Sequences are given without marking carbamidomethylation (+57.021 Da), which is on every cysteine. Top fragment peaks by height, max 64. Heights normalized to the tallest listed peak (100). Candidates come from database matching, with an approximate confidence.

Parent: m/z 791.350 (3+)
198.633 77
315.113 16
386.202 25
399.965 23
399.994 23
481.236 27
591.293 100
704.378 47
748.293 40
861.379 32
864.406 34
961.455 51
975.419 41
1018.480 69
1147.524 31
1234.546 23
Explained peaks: int GPC (315.113), y3-NH3 (386.202), y8^2 (481.236), y5 (591.293), y6 (704.378), b6 (748.293), b7 (861.379), y7 (864.406), y8 (961.455), b8 (975.419), y9 (1018.480), y10 (1147.524), y11 (1234.546)
Best match: KEDSCQLNYSEGPCLGMQQK, 99%
Modifications: only the fixed ones
Elemental formula: C96H154N28O36S3
Theoretical neutral mass: 2371.0243 Da
Matched intensity: 81%
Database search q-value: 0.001
Protein's organism: Rattus norvegicus
Measured neutral mass: 2371.028 Da
Residues whose order the peaks leave open: K1-Q6, G16-K20

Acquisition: Sample species: Rattus norvegicus. Scent marks, urine or clitoral gland extracts diluted in 25 mM ammonium bicarbonate, in-solution trypsin digestion; nanoLC C18 (50 cm) 3-40% acetonitrile gradient, Q Exactive or Q Exactive HF, DDA top-10 HCD, label-free quantification. Sample details: method: nanoLC-MS/MS, data-dependent acquisition, label-free. Proteins were subjected to digestion with trypsin.